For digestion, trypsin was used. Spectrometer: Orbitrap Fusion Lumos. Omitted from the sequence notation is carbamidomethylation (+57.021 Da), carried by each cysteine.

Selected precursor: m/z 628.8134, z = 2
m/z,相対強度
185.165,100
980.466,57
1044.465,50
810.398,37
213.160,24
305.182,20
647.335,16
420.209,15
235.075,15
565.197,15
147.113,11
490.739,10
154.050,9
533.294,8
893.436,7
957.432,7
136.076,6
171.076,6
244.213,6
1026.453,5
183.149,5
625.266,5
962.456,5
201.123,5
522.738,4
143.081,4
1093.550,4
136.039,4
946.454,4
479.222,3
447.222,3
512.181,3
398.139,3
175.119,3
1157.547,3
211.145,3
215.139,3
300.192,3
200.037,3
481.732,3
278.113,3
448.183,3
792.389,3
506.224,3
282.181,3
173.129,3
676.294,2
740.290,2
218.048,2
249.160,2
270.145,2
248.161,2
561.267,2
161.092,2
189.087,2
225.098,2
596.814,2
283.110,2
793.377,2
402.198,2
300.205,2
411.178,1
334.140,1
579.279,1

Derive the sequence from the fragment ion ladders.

Precursor m/z 628.8134 at 2+ works out to 1255.612 Da neutral mass.

Here is the y series, read from the C-terminus and starting from water plus a proton (19.018):
y1 147.113: +128.095 = K
y2 248.161: +101.048 = T
y3 305.182: +57.021 = G
y4 420.209: +115.027 = D
y5 533.294: +113.085 = L/I
y6 647.335: +114.041 = N
y7 810.398: +163.063 = Y
y8 957.432: +147.034 = M(+15.99)
y9 1044.465: +87.033 = S
y10 1157.547: +113.082 = L/I
MH+ - last y ion: 99.07 = V

Here is the b series, read from the N-terminus and starting from a proton (1.007):
b2 213.160: +212.153 = maybe L/I + V; order not shown
b3 300.192: +87.032 = S
b4 447.222: +147.030 = M(+15.99)

Peptide matched to the spectrum: VISM[+15.9949]YNIDGTK, computed mass 1255.612 Da. The mass differences alone cannot distinguish L from I.

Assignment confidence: almost certain
Matched peaks: a2 (185.165) | y9-CH4SO (980.466) | y9 (1044.465) | y7 (810.398) | b2 (213.160) | y3 (305.182) | y6 (647.335) | y4 (420.209) | internal-SM[+15.9949] (235.075) | y1 (147.113) | y9-CH4SO(2+) (490.739) | y5 (533.294) | y8-CH4SO (893.436) | y8 (957.432) | imm(Y) (136.076) | y9-H2O (1026.453) | internal-IS (201.123) | y9(2+) (522.738) | y10-CH4SO (1093.550) | y8(2+) (479.222) | b4 (447.222) | internal-SM[+15.9949]YN (512.181) | internal-SM[+15.9949]Y (398.139) | y10 (1157.547) | b3 (300.192) | internal-YN (278.113) | y7-H2O (792.389) | internal-YNID (506.224) | b3-H2O (282.181) | internal-IS-CO (173.129) | y2 (248.161) | precursor-CH4SO(2+) (596.814) | y7-NH3 (793.377) | y4-H2O (402.198) | y10(2+) (579.279)